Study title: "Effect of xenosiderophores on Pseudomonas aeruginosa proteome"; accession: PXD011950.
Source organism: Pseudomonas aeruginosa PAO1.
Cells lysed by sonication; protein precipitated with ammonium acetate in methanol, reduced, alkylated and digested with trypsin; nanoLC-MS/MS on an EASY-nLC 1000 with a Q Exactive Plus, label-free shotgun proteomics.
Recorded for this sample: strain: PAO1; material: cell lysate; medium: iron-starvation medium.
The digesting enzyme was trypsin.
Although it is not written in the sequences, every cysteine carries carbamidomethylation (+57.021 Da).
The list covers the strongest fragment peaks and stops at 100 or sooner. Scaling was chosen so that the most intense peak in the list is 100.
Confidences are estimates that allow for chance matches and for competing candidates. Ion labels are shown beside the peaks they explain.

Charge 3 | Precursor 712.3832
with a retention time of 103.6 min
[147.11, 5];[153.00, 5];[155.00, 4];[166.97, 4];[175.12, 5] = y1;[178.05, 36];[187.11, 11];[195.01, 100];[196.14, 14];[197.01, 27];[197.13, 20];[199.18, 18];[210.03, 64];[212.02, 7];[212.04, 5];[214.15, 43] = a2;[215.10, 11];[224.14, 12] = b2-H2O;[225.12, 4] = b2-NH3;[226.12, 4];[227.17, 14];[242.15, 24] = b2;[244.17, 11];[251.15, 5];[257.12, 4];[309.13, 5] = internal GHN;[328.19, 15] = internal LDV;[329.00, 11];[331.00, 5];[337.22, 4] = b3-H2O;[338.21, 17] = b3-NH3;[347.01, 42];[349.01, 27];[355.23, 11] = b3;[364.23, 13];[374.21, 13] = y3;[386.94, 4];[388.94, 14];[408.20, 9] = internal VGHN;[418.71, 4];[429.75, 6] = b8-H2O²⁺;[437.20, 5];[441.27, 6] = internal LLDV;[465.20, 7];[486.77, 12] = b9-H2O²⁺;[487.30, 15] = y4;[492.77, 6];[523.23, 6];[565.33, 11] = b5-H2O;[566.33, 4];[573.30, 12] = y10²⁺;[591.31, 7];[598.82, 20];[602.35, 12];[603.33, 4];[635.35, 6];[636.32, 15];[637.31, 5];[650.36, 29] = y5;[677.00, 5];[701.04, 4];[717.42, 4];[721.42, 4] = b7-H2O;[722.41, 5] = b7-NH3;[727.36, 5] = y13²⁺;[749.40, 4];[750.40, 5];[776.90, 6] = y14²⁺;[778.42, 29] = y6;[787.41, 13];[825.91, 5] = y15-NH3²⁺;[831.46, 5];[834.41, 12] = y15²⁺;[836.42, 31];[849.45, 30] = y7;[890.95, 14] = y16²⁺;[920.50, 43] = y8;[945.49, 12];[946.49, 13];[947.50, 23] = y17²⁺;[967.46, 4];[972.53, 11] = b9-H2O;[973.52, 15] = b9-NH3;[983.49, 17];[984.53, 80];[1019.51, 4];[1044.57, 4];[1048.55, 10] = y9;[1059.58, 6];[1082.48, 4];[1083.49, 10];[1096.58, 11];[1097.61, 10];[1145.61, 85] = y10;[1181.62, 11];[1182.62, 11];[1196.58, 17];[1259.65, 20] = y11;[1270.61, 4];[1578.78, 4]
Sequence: QLLLDVGHNPQAAQYLAQR (confident)
Calculated mass: 2134.1283 Da
Precursor error: -0.3 ppm
Share of listed intensity explained: 39%
Bonds covered: 15 of 18
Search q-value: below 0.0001
Order not shown by the fragments: Q1-L2, G7-H8, A17-Q18